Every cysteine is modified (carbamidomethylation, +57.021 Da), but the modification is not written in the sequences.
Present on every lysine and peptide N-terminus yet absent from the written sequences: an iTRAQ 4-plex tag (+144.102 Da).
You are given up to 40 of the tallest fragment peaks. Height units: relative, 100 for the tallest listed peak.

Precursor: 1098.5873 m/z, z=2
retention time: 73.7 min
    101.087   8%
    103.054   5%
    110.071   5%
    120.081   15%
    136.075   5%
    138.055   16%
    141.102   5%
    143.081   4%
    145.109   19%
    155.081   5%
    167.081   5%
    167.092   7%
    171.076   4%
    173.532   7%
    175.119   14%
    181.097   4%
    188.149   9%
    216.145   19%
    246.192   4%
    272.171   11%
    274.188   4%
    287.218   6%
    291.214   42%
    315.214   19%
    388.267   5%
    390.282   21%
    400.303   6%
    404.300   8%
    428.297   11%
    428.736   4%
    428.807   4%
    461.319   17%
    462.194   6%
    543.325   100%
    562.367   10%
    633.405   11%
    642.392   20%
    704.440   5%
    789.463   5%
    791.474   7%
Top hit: AVLDVFEEGTEASAATAVK, near certain, 99%
Modified residues: only the fixed ones; Formula: C91[13C]6H158N22[15N]2O33; Monoisotopic mass: 2195.1565 Da; Explained intensity: 72%; Bonds covered: 13 of 18; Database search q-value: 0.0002; Source protein: Alpha-1-antichymotrypsin (SERPINA3, P01011); Observed mass: 2195.160 Da; Residues whose order the peaks leave open: E7-A12
Fragment matches: 120.081 [Imm-F], 143.081 [AA internal], 145.109 [intact tag], 188.149 [a1+], 216.145 [b1+], 274.188 [y1-NH3+], 287.218 [a2+], 291.214 [y1+], 315.214 [b2+], 390.282 [y2+], 400.303 [a3+], 428.297 [b3+], 461.319 [y3+], 543.325 [b4+], 562.367 [y4+], 633.405 [y5+], 642.392 [b5+], 704.440 [y6+], 789.463 [b6+], 791.474 [y7+]

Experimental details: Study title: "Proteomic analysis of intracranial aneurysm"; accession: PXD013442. organism=Homo sapiens. The sample: material: brain vessel tissue; groups in itraq mix: control and three intracranial aneurysm subgroups (pooled). The peptides result from digestion with trypsin. Fragment spectra were generated by HCD and measured on LTQ Orbitrap.